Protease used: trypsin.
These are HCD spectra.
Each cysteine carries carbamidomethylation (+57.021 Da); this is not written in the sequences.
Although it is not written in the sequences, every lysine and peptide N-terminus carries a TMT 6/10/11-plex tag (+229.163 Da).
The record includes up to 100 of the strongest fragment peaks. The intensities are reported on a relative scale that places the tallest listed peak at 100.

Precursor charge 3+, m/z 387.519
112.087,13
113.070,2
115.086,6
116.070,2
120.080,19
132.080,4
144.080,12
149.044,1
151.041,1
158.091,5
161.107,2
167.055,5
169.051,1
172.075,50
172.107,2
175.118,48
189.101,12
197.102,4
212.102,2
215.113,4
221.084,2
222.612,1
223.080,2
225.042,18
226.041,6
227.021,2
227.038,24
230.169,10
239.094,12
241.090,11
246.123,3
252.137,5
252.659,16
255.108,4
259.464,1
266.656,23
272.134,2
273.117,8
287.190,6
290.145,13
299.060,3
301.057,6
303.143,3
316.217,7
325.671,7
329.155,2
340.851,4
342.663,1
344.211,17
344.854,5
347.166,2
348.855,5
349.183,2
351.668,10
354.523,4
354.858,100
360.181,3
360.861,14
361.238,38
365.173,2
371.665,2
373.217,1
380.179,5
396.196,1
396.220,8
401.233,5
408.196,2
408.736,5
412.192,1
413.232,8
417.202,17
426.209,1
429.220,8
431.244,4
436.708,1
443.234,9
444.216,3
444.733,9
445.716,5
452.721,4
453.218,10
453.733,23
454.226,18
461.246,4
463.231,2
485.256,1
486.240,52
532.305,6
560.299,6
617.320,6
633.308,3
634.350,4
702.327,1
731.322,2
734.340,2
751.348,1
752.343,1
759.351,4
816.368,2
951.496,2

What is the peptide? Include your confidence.
GGS(+79.97)FGRDR (99%)

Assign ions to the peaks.
112.087 Imm-R-NH3, 120.080 Imm-F, 158.091 y1-NH3, 175.118 y1, 215.113 y3-NH3(2+), 230.169 cleaved tag, 252.137 y4(2+), 272.134 y2-H2O, 273.117 y2-NH3, 287.190 b1, 290.145 y2, 316.217 a2, 325.671 y5(2+), 329.155 internal GRD, 344.211 b2, 354.858 precursor-H3PO4(3+), 360.181 y6-H3PO4(2+), 413.232 b3-H3PO4, 429.220 y3-NH3, 444.733 b7-H3PO4(2+), 485.256 y4-H2O, 486.240 y4-NH3, 560.299 b4-H3PO4, 617.320 b5-H3PO4, 633.308 y5-NH3

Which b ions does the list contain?
b1 and b2.

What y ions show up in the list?
y1, y2, y4 and y5.